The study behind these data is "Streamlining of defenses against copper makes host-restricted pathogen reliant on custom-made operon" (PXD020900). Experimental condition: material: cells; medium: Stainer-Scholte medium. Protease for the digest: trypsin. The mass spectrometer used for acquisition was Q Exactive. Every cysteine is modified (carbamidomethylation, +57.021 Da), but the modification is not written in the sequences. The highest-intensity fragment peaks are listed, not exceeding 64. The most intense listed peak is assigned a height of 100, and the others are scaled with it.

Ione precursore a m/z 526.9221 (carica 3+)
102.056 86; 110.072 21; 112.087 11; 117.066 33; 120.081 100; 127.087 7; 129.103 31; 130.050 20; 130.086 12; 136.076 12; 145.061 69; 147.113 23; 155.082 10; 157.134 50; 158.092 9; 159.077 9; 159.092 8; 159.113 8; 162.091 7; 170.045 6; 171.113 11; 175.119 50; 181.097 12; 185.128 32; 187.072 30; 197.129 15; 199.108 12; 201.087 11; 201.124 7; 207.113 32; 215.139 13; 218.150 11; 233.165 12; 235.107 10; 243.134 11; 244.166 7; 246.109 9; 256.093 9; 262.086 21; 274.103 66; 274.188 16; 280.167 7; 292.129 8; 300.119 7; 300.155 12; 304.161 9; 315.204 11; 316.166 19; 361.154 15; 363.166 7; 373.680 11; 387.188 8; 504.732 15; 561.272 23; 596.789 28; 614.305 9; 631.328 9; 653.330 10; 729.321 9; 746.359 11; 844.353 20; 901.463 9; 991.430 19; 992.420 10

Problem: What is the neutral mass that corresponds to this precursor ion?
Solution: 1577.744 Da = 3 × (m/z − 1.00728).

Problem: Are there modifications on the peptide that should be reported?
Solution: No reportable modification.

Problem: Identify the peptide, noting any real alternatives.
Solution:
#1 SGELAIFDDNGRER, 0.99

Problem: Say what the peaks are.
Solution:
102.056 immonium E
112.087 immonium R-NH3
117.066 a_2
120.081 immonium F
145.061 b_2
157.134 int LA-CO
158.092 y_1-NH3
159.077 int GE-CO
175.119 y_1
185.128 int LA
187.072 int GE
215.139 int EL-CO
243.134 int EL
246.109 a_3
256.093 b_3-H2O
274.103 b_3
300.155 int GEL
304.161 y_2
316.166 y_5^2
373.680 y_6^2
387.188 b_4
504.732 y_8^2
561.272 y_9^2
596.789 y_10^2
614.305 y_5-NH3
631.328 y_5
653.330 y_11^2
729.321 y_6-NH3
746.359 y_6
844.353 y_7-NH3
991.430 y_8-NH3

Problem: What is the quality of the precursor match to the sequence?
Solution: Expected m/z 526.9217; deviation +0.7 ppm.

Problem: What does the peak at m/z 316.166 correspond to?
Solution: mz=316.166; ion=y_5^2; description=the last 5 residues (NGRER), charge 2+

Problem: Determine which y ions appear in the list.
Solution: y1, y2, y5, y6, y8, y9, y10 and y11.

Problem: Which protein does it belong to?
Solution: DNA-directed RNA polymerase subunit beta' (rpoC, Q7WRD8), residues 980 to 993.